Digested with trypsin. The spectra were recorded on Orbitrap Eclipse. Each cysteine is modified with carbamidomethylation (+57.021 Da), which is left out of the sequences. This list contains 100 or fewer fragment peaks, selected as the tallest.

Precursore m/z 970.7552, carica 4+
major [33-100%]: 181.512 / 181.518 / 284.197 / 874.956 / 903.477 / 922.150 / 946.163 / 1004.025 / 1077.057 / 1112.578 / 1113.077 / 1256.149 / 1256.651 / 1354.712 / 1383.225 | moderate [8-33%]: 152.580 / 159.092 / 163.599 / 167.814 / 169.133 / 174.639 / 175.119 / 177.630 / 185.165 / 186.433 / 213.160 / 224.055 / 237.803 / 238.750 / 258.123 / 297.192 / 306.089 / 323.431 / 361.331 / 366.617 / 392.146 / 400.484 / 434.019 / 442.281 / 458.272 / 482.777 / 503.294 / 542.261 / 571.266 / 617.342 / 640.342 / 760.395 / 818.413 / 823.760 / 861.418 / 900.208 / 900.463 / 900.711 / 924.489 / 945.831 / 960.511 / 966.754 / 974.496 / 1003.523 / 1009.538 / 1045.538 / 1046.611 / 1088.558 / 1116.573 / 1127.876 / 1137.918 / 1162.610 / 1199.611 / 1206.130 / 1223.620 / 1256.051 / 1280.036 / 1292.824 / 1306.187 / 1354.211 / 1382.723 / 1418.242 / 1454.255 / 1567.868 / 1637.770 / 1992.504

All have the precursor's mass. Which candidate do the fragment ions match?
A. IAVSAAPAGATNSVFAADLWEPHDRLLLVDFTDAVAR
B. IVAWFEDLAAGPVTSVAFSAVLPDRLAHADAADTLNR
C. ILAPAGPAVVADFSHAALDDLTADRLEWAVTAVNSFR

B.

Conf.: 0.99
Peak assignments:
* 159.09 = Imm-W
* 175.12 = y1
* 185.17 = a2
* 213.16 = b2
* 284.20 = b3
* 392.15 = internal-FED
* 503.29 = y4
* 542.26 = y10²⁺
* 617.34 = b5
* 640.34 = y18³⁺
* 760.40 = y7
* 818.41 = y15²⁺
* 861.42 = b7
* 874.96 = y16²⁺
* 922.15 = y27³⁺
* 924.49 = y17²⁺
* 945.83 = y28³⁺
* 974.50 = b8
* 1003.52 = y19²⁺
* 1004.03 = y19²⁺+i
* 1045.54 = b9
* 1077.06 = y20²⁺
* 1088.56 = y32³⁺
* 1112.58 = y21²⁺
* 1113.08 = y21²⁺+i
* 1116.57 = b10
* 1199.61 = y34³⁺
* 1256.15 = y24²⁺
* 1256.65 = y24²⁺+i
* 1354.21 = y26²⁺
* 1382.72 = y27²⁺
* 1383.23 = y27²⁺+i
* 1418.24 = y28²⁺